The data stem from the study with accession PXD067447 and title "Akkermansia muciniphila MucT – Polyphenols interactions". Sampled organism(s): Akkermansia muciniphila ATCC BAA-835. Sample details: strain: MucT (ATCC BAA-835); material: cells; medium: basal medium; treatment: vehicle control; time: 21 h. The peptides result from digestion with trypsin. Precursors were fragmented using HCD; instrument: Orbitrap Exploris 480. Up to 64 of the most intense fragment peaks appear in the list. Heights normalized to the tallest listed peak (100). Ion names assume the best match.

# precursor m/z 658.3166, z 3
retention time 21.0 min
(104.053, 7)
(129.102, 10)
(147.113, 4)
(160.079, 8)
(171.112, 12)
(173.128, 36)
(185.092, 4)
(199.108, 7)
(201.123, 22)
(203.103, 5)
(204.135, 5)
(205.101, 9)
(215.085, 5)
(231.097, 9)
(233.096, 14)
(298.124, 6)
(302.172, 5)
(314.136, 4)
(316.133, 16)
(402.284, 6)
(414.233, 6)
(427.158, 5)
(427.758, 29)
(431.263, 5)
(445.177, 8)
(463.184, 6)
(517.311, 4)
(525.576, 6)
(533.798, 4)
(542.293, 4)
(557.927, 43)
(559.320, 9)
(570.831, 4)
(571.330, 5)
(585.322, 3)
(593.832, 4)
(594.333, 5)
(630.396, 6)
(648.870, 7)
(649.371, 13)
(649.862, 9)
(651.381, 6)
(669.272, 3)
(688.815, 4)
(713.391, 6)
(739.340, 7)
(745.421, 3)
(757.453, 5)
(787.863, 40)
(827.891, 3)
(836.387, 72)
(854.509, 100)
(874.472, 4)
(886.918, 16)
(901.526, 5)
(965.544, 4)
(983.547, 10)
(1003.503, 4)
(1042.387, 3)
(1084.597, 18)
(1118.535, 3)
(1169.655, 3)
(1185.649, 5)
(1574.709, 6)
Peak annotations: 402.284 y(3) +KVR | 517.311 y(4) +D | 630.396 y(5) +L | 745.421 y(6) +D | 874.472 y(7) +E | 1003.503 y(8) +E | 1118.535 y(9) +D | 688.815 y(11)²⁺ +EE | 739.340 y(12)²⁺ +T | 1574.709 y(13) +P | 787.863 y(13)²⁺ | 836.387 y(14)²⁺ +P | 557.927 y(14)³⁺ | 886.918 y(15)²⁺ +T | 201.123 b(2) +TV | 302.172 b(3) +T | 827.891 y(14)-NH3²⁺ | 173.128 a(2) | 669.272 int PPTEED
Peptide call: TVTPPTEEDEEDLDKVR (very strong)
Modified residues: none; Elemental formula: C82H133N21O35; Precursor mass error: +0.3 ppm; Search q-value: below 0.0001; Neutral mass: 1971.928 Da; Stretches of unproven order: T1-V2, K15-R17
Apparently also in the isolation window: MTTEPVVQNLGK, charge 2, m/z 658.85; its peaks: 147.113 y(1) | 204.135 y(2) | 233.096 b(2) | 431.263 y(4) | 463.184 b(4) | 559.320 y(5) | 854.509 y(8) | 1084.597 y(10) | 1185.649 y(11)